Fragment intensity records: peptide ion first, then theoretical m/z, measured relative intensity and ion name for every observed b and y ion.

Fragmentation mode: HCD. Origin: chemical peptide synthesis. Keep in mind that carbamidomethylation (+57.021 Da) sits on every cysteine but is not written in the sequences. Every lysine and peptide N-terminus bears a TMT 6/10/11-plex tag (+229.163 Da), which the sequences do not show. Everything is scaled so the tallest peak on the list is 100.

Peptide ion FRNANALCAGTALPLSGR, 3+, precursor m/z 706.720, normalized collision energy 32
  <175.119, 47> (y1)
  <232.140, 6> (y2)
  <265.158, 18> (y5 2+)
  <319.172, 14> (y3)
  <324.195, 29> (b3 2+)
  <359.714, 6> (b4 2+)
  <416.735, 20> (b5 2+)
  <432.257, 8> (y4)
  <452.254, 45> (b6 2+)
  <508.796, 56> (b7 2+)
  <529.309, 100> (y5)
  <588.811, 74> (b8 2+)
  <624.329, 24> (b9 2+)
  <642.393, 33> (y6)
  <703.364, 52> (b11 2+)
  <713.430, 46> (y7)
  <738.883, 56> (b12 2+)
  <795.425, 44> (b13 2+)
  <814.478, 35> (y8)
  <832.463, 9> (b5)
  <871.500, 86> (y9)
  <903.500, 19> (b6)
  <942.537, 72> (y10)
  <972.520, 24> (b17 2+)
  <1016.584, 19> (b7)
  <1102.567, 59> (y11)

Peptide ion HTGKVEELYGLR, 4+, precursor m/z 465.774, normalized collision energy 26
  <175.119, 7> (y1)
  <184.118, 3> (b1 2+)
  <234.642, 3> (b2 2+)
  <254.648, 13> (y4 2+)
  <263.153, 4> (b3 2+)
  <288.203, 3> (y2)
  <294.857, 18> (b4 3+)
  <311.190, 5> (y5 2+)
  <327.880, 32> (b5 3+)
  <345.224, 52> (y3)
  <367.229, 11> (b1)
  <370.894, 57> (b6 3+)
  <413.908, 100> (b7 3+)
  <441.782, 21> (b4 2+)
  <445.933, 4> (y9 3+)
  <451.603, 38> (b8 3+)
  <491.316, 16> (b5 2+)
  <498.622, 2> (y11 3+)
  <505.957, 3> (b9 3+)
  <508.288, 85> (y4)
  <524.964, 1> (b10 3+)
  <525.298, 1> (b3)
  <555.837, 20> (b6 2+)
  <620.359, 75> (b7 2+)
  <621.372, 43> (y5)
  <668.395, 6> (y9 2+)
  <676.901, 37> (b8 2+)
  <696.906, 3> (y10 2+)
  <747.430, 1> (y11 2+)
  <750.414, 26> (y6)
  <786.943, 2> (b10 2+)
  <879.457, 14> (y7)
  <978.525, 2> (y8)

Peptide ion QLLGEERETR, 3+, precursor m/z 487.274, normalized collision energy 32
  <175.119, 24> (y1)
  <276.167, 59> (y2)
  <281.159, 21> (y4 2+)
  <345.680, 100> (y5 2+)
  <358.229, 42> (b1)
  <405.209, 11> (y3)
  <410.201, 2> (y6 2+)
  <438.712, 4> (y7 2+)
  <471.313, 71> (b2)
  <495.254, 6> (y8 2+)
  <528.306, 22> (b7 2+)
  <551.796, 19> (y9 2+)
  <561.310, 3> (y4)
  <584.397, 22> (b3)
  <592.827, 51> (b8 2+)
  <641.418, 25> (b4)
  <643.351, 22> (b9 2+)
  <690.353, 3> (y5)
  <770.461, 57> (b5)
  <899.504, 9> (b6)
  <1102.585, 3> (y9)

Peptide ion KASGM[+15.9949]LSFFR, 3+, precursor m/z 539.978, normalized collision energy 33
  <175.119, 100> (y1)
  <294.218, 31> (b1 2+)
  <322.187, 5> (y2)
  <329.736, 19> (b2 2+)
  <373.252, 26> (b3 2+)
  <401.763, 19> (b4 2+)
  <469.256, 11> (y3)
  <475.281, 19> (b5 2+)
  <531.823, 21> (b6 2+)
  <556.288, 14> (y4)
  <575.339, 39> (b7 2+)
  <648.873, 20> (b8 2+)
  <669.372, 13> (y5)
  <722.407, 10> (b9 2+)

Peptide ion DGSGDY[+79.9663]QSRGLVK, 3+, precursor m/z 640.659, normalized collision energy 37
  <345.197, 45> (b1)
  <376.276, 56> (y1)
  <401.279, 10> (y5 2+)
  <402.219, 9> (b2)
  <444.795, 13> (y6 2+)
  <475.344, 41> (y2)
  <489.251, 11> (b3)
  <508.824, 4> (y7 2+)
  <546.272, 7> (b4)
  <588.428, 13> (y3)
  <630.339, 100> (y8 2+)
  <638.264, 26> (b9 2+)
  <645.450, 59> (y4)
  <661.299, 93> (b5)
  <666.775, 7> (b10 2+)
  <687.853, 3> (y9 2+)
  <716.363, 12> (y10 2+)
  <723.317, 11> (b11 2+)
  <759.879, 8> (y11 2+)
  <772.851, 14> (b12 2+)
  <788.390, 52> (y12 2+)
  <904.329, 9> (b6)
  <1032.387, 7> (b7)

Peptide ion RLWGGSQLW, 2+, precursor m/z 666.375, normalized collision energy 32
  <205.097, 21> (y1)
  <318.181, 13> (y2)
  <371.732, 1> (b4 2+)
  <386.271, 4> (b1)
  <400.242, 1> (b5 2+)
  <443.758, 6> (b6 2+)
  <499.355, 2> (b2)
  <507.788, 100> (b7 2+)
  <564.330, 63> (b8 2+)
  <685.435, 4> (b3)
  <742.456, 1> (b4)
  <799.478, 2> (b5)
  <886.510, 6> (b6)
  <1014.568, 27> (b7)
  <1127.652, 12> (b8)

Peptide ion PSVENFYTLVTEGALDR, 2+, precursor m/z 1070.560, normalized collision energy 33
  <175.119, 100> (y1)
  <290.146, 4> (y2)
  <403.230, 3> (y3)
  <414.255, 36> (b2)
  <513.323, 29> (b3)
  <531.289, 58> (y5)
  <642.366, 40> (b4)
  <660.331, 6> (y6)
  <756.409, 28> (b5)
  <761.379, 16> (y7)
  <860.447, 14> (y8)
  <903.477, 21> (b6)
  <973.531, 9> (y9)
  <1066.541, 17> (b7)
  <1074.579, 15> (y10)
  <1167.588, 12> (b8)
  <1237.642, 11> (y11)
  <1280.672, 10> (b9)
  <1379.741, 13> (b10)
  <1384.711, 3> (y12)
  <1498.754, 9> (y13)
  <1609.831, 4> (b12)
  <1627.796, 10> (y14)

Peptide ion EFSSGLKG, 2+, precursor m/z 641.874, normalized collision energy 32
  <359.213, 85> (b1)
  <433.297, 39> (y2)
  <506.281, 39> (b2)
  <546.381, 16> (y3)
  <593.313, 36> (b3)
  <603.403, 37> (y4)
  <604.358, 97> (b7 2+)
  <680.345, 31> (b4)
  <690.435, 57> (y5)
  <737.367, 32> (b5)
  <777.467, 81> (y6)
  <850.451, 41> (b6)
  <924.535, 100> (y7)